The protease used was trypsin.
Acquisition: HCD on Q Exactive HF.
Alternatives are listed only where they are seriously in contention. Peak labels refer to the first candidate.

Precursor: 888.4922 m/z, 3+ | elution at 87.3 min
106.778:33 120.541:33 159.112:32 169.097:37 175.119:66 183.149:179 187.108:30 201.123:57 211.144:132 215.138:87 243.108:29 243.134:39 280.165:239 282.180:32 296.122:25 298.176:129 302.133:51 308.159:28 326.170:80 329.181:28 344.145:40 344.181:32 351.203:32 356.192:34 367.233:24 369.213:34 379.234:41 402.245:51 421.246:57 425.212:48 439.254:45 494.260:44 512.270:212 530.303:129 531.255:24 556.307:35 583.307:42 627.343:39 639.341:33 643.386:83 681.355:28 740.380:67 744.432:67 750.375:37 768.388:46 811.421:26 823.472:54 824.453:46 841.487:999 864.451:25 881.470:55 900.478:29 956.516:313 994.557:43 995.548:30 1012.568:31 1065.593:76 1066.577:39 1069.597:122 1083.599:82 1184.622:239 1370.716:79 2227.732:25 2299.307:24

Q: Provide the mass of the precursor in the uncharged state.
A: Using (m/z − 1.00728) × 3, the mass is 2662.455 Da.

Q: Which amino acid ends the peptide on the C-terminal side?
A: Arginine, written R.

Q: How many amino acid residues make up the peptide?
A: A total of 24 residues.

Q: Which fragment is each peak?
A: y1 +R at 175.12, y3 +QV at 402.25, y4 +Q at 530.30, y5 +I at 643.39, y6 +T at 744.43, y7 +P at 841.49, y7^2 at 421.25, y8 +D at 956.52, y9 +I at 1069.60, y10 +D at 1184.62, y12 +SV at 1370.72, b2 +EI at 243.13, b3 +T at 344.18, b9 at 1012.57, b10 +A at 1083.60, y7-H2O at 823.47, y7-NH3 at 824.45, b3-H2O at 326.17, b4-H2O at 439.25, b6-H2O at 681.36, b7-H2O at 768.39, b8-H2O at 881.47, b9-H2O at 994.56, b9-NH3 at 995.55, b10-H2O at 1065.59, b10-NH3 at 1066.58, a2 at 215.14, int. SV-CO at 159.11, int. AP at 169.10, int. PL-CO at 183.15, int. SV at 187.11, int. SL at 201.12, int. PL at 211.14, int. NQ at 243.11, int. PLS-H2O at 280.17, int. LAP at 282.18, int. PLS at 298.18, int. SVD at 302.13, int. TIN at 329.18, int. DID at 344.15, int. INQ at 356.19, int. APLS at 369.21, int. PLSVD at 512.27

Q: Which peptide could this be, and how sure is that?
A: EITINQSLLAPLSVDIDPTIQQVR (0.99)

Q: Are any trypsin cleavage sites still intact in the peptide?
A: No site was missed.